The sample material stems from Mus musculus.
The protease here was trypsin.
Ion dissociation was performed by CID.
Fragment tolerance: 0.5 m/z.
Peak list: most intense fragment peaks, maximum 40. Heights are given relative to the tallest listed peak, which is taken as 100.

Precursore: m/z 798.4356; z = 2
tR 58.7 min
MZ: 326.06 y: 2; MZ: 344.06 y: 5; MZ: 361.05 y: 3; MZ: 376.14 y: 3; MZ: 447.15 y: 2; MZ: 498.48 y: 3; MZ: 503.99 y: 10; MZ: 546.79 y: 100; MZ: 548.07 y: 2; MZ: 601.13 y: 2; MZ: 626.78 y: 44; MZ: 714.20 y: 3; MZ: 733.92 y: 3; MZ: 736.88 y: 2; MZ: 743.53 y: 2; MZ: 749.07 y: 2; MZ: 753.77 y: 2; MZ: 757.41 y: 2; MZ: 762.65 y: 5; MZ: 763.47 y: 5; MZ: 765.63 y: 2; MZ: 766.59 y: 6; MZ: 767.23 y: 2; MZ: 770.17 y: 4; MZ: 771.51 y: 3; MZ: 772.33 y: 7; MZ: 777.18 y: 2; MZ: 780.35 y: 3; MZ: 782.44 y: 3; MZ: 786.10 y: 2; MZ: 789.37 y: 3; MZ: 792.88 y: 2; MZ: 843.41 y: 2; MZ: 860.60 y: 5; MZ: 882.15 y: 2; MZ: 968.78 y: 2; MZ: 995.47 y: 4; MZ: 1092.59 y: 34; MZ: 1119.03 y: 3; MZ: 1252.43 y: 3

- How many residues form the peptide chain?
  13 amino acid residues.

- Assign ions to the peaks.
  376.14 y1 +K[TMT6plex]; 447.15 y2 +A; 995.47 y8; 1092.59 y9 +P; 546.79 y9 2+; 1252.43 y10 +C[Carbamidomethyl]; 626.78 y10 2+; 733.92 y12 2+ +TI; 344.06 b3 +[Acetyl]-STI; 503.99 b4 +C[Carbamidomethyl]; 601.13 b5 +P; 326.06 b3-H2O; 777.18 b7-H2O; 767.23 a7; 789.37 parent-H2O 2+

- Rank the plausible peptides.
  1) [Acetyl]-STIC[Carbamidomethyl]PPPSPAVAK[TMT6plex] | 0.98

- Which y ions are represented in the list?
  y1, y2, y8, y9, y10 and y12.